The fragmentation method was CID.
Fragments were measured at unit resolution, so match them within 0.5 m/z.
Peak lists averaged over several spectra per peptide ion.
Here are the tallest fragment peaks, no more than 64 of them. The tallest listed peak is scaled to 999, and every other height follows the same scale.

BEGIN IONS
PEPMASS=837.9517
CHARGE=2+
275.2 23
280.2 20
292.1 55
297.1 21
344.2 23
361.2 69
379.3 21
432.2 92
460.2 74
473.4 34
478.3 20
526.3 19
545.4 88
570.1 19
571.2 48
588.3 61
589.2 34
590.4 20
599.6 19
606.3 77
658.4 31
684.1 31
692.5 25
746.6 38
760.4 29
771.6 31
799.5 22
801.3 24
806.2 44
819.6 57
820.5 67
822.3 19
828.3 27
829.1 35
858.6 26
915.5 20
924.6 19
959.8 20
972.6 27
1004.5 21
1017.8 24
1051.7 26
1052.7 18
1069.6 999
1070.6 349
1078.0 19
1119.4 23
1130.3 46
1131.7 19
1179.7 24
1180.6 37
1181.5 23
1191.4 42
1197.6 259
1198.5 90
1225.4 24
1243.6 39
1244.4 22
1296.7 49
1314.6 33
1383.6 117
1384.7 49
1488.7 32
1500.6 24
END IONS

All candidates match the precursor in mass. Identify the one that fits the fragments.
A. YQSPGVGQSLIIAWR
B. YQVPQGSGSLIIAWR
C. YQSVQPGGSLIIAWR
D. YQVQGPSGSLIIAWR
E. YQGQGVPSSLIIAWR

The answer is C. Match counts for b and y ions: 16 for A, 16 for B, 24 for C, 16 for D and 18 for E.

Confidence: 0.99
Fragment assignments:
b2-NH3 275.2
b2 292.1
y2-NH3 344.2
y3 432.2
b4-H2O 460.2
y4 545.4
b5-H2O 588.3
b5 606.3
y5 658.4
y13²⁺ 692.5
b7 760.4
y6 771.6
precursor-H2O²⁺ 829.1
y7 858.6
y8 915.5
y9 972.6
y10 1069.6
y10 M+1 1070.6
y11-H2O 1179.7
y11-NH3 1180.6
y11-NH3 M+1 1181.5
y11 1197.6
y11 M+1 1198.5
b12 1243.6
b12 M+1 1244.4
b13 1314.6
y13 1383.6
y13 M+1 1384.7